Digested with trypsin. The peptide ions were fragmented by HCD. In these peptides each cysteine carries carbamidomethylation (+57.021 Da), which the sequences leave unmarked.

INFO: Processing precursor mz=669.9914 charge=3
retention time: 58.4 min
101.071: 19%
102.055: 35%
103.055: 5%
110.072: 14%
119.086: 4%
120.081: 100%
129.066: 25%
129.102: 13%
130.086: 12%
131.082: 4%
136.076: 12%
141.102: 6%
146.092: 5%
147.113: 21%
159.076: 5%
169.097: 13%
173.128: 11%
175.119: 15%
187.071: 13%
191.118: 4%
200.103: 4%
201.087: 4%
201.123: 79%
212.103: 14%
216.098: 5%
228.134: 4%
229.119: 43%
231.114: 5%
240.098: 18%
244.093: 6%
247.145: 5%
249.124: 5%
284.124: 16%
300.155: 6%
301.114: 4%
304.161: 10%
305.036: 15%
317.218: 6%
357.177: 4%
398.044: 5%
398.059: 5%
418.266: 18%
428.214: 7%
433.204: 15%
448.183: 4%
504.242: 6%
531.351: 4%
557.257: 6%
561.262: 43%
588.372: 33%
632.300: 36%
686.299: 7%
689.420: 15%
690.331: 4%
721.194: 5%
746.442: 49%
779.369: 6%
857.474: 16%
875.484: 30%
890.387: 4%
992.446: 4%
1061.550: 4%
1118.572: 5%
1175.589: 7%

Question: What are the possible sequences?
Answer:
- DLAGAEEFGGGEEGTGLTGIK, very strong, 99%

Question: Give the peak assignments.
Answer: internal AG-CO (101.071); Imm-E (102.055); Imm-F (120.081); internal AG (129.066); y1-H2O (129.102); y1-NH3 (130.086); internal GT-CO (131.082); y1 (147.113); internal GT (159.076); internal GE (187.071); internal AGA (200.103); internal AE (201.087); a2 (201.123); internal GTG (216.098); b2 (229.119); internal GGE (244.093); b3 (300.155); internal GGGE (301.114); y3 (317.218); b4 (357.177); y4 (418.266); b5 (428.214); y5 (531.351); b6 (557.257); y6 (588.372); b7 (686.299); y7 (689.420); y8 (746.442); y9-H2O (857.474); y9 (875.484); b9 (890.387); y11 (1061.550); y12 (1118.572); y13 (1175.589)

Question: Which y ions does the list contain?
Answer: y1, y3, y4, y5, y6, y7, y8, y9, y11, y12 and y13.

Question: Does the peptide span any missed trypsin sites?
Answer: The peptide contains none.